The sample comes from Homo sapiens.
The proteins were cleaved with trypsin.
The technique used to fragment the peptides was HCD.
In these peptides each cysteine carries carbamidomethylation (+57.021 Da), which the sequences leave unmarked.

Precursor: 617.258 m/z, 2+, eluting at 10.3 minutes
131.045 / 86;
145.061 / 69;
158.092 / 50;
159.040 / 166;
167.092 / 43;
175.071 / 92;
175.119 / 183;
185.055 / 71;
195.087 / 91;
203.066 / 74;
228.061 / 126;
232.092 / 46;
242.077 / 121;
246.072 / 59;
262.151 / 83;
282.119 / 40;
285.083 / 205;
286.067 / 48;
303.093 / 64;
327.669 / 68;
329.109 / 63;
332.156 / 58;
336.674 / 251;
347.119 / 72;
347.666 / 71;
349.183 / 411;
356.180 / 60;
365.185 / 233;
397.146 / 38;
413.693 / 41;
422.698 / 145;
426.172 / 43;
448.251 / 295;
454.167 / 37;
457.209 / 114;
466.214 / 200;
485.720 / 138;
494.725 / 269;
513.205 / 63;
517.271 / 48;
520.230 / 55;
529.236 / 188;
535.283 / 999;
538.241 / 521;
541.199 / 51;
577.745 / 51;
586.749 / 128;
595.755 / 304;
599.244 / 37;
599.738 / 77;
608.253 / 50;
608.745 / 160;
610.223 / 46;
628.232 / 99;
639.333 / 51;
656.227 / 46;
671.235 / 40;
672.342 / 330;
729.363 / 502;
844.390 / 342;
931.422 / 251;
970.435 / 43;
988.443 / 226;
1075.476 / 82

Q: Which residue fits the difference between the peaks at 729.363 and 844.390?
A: Gap: 115.027 | Match: aspartate (D) | Residue mass: 115.027

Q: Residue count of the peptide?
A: The peptide is 12 residues long.

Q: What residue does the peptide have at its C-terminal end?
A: R, arginine.

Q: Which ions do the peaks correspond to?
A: 175.12 y1 +R, 262.15 y2 +S, 349.18 y3 +S, 448.25 y4 +V, 535.28 y5 +S, 672.34 y6 +H, 336.67 y6++, 729.36 y7 +G, 365.19 y7++, 844.39 y8 +D, 422.70 y8++, 931.42 y9 +S, 466.21 y9++, 988.44 y10 +G, 494.73 y10++, 1075.48 y11 +S, 538.24 y11++, 159.04 b1 +[+43.0058]-D, 246.07 b2 +S, 303.09 b3 +G, 158.09 y1-NH3, 332.16 y3-NH3, 517.27 y5-H2O, 327.67 y6-H2O++, 356.18 y7-H2O++, 413.69 y8-H2O++, 457.21 y9-H2O++, 970.44 y10-H2O, 485.72 y10-H2O++, 529.24 y11-H2O++, 228.06 b2-H2O, 285.08 b3-H2O, 131.05 a1, 608.25 prec-H2O++, 608.75 prec-NH3++, 145.06 internal SG, 167.09 internal GH-CO, 175.07 internal SS, 185.06 internal SD-H2O, 195.09 internal GH, 203.07 internal SD, 232.09 internal SGS, 282.12 internal GHS, 347.12 internal SGSD, 397.15 internal SDGH

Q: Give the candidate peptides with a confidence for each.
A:
1. [+43.0058]-DSGSDGHSVSSR (very high, 99%)

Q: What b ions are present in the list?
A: b1, b2 and b3.

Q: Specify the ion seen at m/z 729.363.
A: m/z: 729.363 | Ion: y7 | Description: the last 7 residues (GHSVSSR), charge 1+

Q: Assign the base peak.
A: For m/z 535.283, the assignment is y5: the last 5 residues (SVSSR), charge 1+.

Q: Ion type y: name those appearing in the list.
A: y1, y2, y3, y4, y5, y6, y7, y8, y9, y10 and y11.